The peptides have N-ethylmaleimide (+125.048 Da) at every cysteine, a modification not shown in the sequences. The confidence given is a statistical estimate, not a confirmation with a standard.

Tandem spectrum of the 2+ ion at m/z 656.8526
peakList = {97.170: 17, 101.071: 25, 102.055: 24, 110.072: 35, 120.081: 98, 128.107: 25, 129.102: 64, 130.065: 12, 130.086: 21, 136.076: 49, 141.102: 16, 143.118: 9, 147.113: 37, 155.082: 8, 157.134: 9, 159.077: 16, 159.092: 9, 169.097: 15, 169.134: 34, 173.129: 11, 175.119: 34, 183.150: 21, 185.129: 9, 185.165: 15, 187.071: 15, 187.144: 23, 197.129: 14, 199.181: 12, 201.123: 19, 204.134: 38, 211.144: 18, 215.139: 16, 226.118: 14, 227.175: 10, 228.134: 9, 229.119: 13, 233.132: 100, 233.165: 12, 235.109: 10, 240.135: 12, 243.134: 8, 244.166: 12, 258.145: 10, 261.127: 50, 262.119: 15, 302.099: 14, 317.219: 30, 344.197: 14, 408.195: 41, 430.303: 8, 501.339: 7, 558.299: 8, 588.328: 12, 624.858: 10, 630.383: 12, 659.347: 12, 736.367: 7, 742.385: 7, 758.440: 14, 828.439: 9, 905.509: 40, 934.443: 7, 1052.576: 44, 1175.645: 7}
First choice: M[+15.9949]LFFQEAILGK [0.99]
Intensity explained: 54%
Cleavages seen: 9 of 10
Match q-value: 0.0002
Source protein: GATOR complex protein Iml1 (Iml1, Q9W0E3)
Location: 1385-1395
Organism: Drosophila melanogaster
Precursor neutral mass: 1311.691 Da
Order not fixed by the main ion series: M1-L2
Ion assignments: imm Q (101.071), imm E (102.055), imm F (120.081), y1-H2O (129.102), y1-NH3 (130.086), y1 (147.113), internal AI-CO (157.134), internal AI (185.129), b2-CH4SO (197.129), internal IL-CO (199.181), y2 (204.134), internal IL (227.175), a2 (233.132), b2 (261.127), y3 (317.219), b3-CH4SO (344.197), b3 (408.195), y4 (430.303), y5 (501.339), precursor-CH4SO++ (624.858), y6 (630.383), y7 (758.440), y8 (905.509), y9 (1052.576)

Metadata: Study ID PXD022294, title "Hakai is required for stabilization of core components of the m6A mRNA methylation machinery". Sample species: Drosophila melanogaster. Conditions of this sample: strain: S2R+; material: cells; genotype: control knockdown (lacZ dsRNA). Protease: trypsin. The spectra come from Q Exactive Plus, and fragmentation was by HCD.